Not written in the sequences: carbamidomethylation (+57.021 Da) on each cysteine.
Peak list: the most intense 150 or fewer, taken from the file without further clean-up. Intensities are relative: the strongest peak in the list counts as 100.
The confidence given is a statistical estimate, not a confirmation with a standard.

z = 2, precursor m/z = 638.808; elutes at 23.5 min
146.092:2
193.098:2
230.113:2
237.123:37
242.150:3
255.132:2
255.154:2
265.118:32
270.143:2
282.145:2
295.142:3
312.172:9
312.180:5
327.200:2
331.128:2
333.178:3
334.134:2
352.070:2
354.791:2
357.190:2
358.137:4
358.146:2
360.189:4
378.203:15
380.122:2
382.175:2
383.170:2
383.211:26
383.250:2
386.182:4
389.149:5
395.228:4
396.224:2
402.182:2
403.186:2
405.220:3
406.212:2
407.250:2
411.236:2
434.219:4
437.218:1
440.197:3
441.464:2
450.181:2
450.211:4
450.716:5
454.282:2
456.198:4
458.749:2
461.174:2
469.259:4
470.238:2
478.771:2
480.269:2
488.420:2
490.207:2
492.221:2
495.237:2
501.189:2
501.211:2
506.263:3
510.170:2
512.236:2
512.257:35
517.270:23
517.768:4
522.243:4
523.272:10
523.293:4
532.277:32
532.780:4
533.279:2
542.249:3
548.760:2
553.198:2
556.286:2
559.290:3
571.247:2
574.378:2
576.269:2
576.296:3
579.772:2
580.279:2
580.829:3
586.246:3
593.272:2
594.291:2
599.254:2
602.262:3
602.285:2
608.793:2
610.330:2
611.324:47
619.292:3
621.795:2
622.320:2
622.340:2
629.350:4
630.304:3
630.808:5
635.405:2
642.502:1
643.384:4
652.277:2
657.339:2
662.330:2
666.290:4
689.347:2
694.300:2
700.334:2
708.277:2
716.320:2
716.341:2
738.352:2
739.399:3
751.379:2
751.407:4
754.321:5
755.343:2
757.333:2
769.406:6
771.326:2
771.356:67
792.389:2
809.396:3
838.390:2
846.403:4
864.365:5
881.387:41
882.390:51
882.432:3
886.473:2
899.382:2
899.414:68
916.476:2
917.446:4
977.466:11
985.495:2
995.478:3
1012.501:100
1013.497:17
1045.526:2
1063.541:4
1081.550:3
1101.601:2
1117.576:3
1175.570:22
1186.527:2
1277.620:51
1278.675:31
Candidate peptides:
  TYLQCVEAHR - near certain
Molecular formula: C54H85N17O17S | Calculated monoisotopic mass: 1275.6030 Da | Intensity explained: 55% | Bonds covered: 8 of 9 | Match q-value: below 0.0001 | From protein: MCP-signal associated domain protein (CCNA_00888, A0A0H3C4V2) | Protein's organism: Caulobacter vibrioides | Measured neutral mass: 1275.601 Da | Order taken from the database: H9-R10
Fragment matches: 312.18: y(2) +HR; 383.21: y(3) +A; 512.26: y(4) +E; 611.32: y(5) +V; 771.36: y(6) +C; 386.18: y(6)^2; 899.41: y(7) +Q; 450.21: y(7)^2; 1012.50: y(8) +L; 1175.57: y(9) +Y; 265.12: b(2) +TY; 378.20: b(3) +L; 506.26: b(4) +Q; 666.29: b(5) +C; 495.24: y(4)-NH3; 594.29: y(5)-NH3; 754.32: y(6)-NH3; 882.39: y(7)-NH3; 995.48: y(8)-NH3; 579.77: y(9)-NH3^2; 360.19: b(3)-H2O; 237.12: a(2); 630.30: p-NH3^2; 242.15: internal-LQ; 389.15: internal-CVE; 402.18: internal-LQC; 450.72: y(7)^2+i; 580.28: y(9)-NH3^2+i; 630.81: p-NH3^2+i; 1013.50: y(8)+i

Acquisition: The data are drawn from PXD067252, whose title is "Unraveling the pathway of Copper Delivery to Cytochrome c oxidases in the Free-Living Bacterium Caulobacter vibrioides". Biological source: Caulobacter vibrioides NA1000. Proteins were cut into peptides with trypsin. Run on timsTOF Pro.